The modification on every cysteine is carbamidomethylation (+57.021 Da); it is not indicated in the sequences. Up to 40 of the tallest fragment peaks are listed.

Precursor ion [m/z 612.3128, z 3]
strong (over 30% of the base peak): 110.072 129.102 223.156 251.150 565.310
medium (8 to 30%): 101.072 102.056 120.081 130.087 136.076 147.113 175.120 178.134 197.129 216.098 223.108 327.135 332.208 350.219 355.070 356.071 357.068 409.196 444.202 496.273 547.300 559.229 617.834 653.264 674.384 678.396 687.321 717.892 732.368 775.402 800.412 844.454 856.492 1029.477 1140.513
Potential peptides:
#1 HLVSQLQNDLKDCHK	0.99
Theoretical neutral mass: 1833.9156 Da | Mass error: +0.5 ppm | Matched intensity: 64% | Organism: Homo sapiens | Observed mass: 1833.917 Da
Annotated peaks:
m/z 101.072: imm. Q
m/z 110.072: imm. H
m/z 129.102: y1-H2O
m/z 130.087: y1-NH3
m/z 147.113: y1
m/z 216.098: internal-SQ
m/z 223.156: a2
m/z 251.150: b2
m/z 332.208: b3-H2O
m/z 350.219: b3
m/z 444.202: y3
m/z 547.300: b5-H2O
m/z 559.229: y4
m/z 565.310: b5
m/z 678.396: b6
m/z 687.321: y5
m/z 800.412: y6
m/z 1029.477: y8
m/z 1140.513: y9-NH3

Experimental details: The sample comes from Homo sapiens. The sample: material: purified centrosomes; extract: centrosome fraction; method: nanoLC-MS/MS, Q Exactive. Digestion protease: trypsin. Fragmentation by HCD.